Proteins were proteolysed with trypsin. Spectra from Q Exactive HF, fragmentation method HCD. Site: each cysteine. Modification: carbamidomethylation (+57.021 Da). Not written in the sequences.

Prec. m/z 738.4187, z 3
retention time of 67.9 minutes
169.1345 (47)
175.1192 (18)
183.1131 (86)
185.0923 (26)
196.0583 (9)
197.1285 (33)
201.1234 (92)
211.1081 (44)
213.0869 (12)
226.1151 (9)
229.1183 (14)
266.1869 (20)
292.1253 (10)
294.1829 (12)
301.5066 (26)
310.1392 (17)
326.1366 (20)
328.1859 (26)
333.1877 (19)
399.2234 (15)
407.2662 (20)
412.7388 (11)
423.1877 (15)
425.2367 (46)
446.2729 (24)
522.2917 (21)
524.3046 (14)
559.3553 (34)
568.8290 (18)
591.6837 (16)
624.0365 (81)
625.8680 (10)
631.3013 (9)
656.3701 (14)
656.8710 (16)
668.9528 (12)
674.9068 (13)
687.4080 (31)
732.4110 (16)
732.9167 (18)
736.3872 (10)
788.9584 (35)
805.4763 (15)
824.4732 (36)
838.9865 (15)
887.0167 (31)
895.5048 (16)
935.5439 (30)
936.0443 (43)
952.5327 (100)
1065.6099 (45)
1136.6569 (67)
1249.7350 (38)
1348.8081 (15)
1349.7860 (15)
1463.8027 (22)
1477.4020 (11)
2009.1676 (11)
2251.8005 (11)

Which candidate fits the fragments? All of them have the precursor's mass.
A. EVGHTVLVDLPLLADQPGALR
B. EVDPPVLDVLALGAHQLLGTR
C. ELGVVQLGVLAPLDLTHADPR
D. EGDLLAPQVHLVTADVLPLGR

It's B: EVDPPVLDVLALGAHQLLGTR. Per candidate, the matched b and y ions number 3 for A, 20 for B, 2 for C and 1 for D.

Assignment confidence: 99%
Annotation:
y9 952.5327
a2 201.1234
y18+++ 624.0365
y11 1136.6569
internal-PV-CO 169.1345
internal-PVLD 425.2367
y10 1065.6099
b2-H2O 211.1081
y18++ 13C 936.0443
y12 1249.7350
y7 824.4732
y15++ 788.9584
y5 559.3553
internal-PV 197.1285
y6 687.4080
y17++ 887.0167
y18++ 935.5439
internal-VLD 328.1859
internal-DP-CO 185.0923
y4 446.2729
internal-PPVLD 522.2917
internal-PPVL 407.2662
b3-H2O 326.1366
y3 333.1877
y1 175.1192
y14++ 13C 732.9167
y11++ 568.8290
internal-DPP 310.1392
y14++ 732.4110
y8 895.5048
internal-DVLA 399.2234
y13 1348.8081
b4-H2O 423.1877
y10-H2O++ 524.3046
b2 229.1183
y13++ 674.9068
internal-PPV 294.1829
internal-DP 213.0869
y7++ 412.7388